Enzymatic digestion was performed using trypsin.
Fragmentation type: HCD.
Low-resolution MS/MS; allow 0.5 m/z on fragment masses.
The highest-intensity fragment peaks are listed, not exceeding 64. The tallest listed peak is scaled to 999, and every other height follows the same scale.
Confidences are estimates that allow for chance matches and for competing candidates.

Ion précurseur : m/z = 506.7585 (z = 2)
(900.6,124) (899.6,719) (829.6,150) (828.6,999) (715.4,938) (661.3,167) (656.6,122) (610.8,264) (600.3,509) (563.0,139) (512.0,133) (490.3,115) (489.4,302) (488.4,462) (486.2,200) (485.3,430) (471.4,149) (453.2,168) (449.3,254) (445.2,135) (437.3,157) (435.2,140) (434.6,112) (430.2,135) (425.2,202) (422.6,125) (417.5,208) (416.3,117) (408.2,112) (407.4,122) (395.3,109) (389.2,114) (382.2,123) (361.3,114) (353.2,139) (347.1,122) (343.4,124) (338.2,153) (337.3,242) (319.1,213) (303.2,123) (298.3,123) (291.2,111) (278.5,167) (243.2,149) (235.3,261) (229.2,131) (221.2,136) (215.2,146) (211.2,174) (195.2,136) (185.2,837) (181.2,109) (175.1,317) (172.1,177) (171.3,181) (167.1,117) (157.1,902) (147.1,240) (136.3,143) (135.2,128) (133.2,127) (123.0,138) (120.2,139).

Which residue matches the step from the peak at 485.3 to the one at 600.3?
Gap of 115.0 observed, consistent with residue mass 115.0 for aspartate (D).

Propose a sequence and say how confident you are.
LALDDFYR
ID confidence: high, 99%

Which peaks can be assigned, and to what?
120.2 [F immonium]; 136.3 [Y immonium]; 157.1 [a2 or y1-H2O]; 167.1 [b2-H2O]; 175.1 [y1]; 185.2 [b2]; 298.3 [b3]; 395.3 [b4-H2O]; 485.3 [y3]; 600.3 [y4]; 715.4 [y5]; 828.6 [y6]; 829.6 [y6 iso1]; 899.6 [y7]; 900.6 [y7 iso1]

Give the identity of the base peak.
The ion y6 accounts for m/z 828.6: the last 6 residues (LDDFYR), charge 1+.

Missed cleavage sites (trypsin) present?
No.

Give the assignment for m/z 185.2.
The ion b2 accounts for m/z 185.2: the first 2 residues (LA), charge 1+.